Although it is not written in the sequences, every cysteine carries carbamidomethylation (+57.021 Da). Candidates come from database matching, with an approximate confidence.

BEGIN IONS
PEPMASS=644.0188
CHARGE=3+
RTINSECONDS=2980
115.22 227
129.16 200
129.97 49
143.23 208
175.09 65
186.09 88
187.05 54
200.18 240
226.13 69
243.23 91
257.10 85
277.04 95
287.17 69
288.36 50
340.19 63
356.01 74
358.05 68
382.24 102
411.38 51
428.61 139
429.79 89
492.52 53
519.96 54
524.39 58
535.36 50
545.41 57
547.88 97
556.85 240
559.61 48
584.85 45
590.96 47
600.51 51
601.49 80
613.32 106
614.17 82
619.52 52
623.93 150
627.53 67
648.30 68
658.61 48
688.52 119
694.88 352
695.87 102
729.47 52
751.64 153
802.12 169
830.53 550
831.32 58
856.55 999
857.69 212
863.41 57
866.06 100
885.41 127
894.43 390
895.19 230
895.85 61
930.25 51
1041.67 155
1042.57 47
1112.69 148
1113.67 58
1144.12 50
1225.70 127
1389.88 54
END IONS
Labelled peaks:
- 175.09: y1 +R
- 688.52: y6
- 856.55: y8 +PA
- 1041.67: y10 +GK
- 1112.69: y11 +A
- 556.85: y11++
- 1225.70: y12 +L
- 694.88: y13++ +Y
- 751.64: y14++ +I
- 802.12: y15++ +T
- 830.53: y16++ +G
- 866.06: y17++ +A
- 894.43: y18++ +G
- 930.25: y19++ +A
- 143.23: b2 +AA
- 200.18: b3 +G
- 547.88: y11-H2O++
- 411.38: b6-H2O
- 524.39: b7-H2O
- 115.22: a2
- 243.23: a4
- 857.69: y8 iso1
- 1042.57: y10 iso1
- 1113.67: y11 iso1
Putative peptide: AAGAGTIYLAGKPAEAEALR
Probability: 0.99
PTMs: none
Chemical formula: C85H140N24O27
Monoisotopic mass: 1929.0320 Da
Share of listed intensity explained: 61%
Protein: Methylmalonyl-CoA beta subunit (mcmB, A0A2N9ARV5)
Residues: 585-604
Measured neutral mass: 1929.035 Da

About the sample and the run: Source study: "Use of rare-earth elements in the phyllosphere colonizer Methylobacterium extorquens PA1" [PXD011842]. Sample source (organism): Methylorubrum extorquens PA1. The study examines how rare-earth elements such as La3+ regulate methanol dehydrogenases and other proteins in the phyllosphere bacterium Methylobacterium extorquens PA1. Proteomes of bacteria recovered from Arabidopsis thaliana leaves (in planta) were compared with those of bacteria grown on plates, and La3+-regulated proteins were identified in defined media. Conditions of this sample: strain: PA1; material: bacterial cells. Proteolytic enzyme: trypsin. Spectra were recorded on Orbitrap Fusion using HCD fragmentation. The fragment scans are low resolution (about ±0.5 m/z).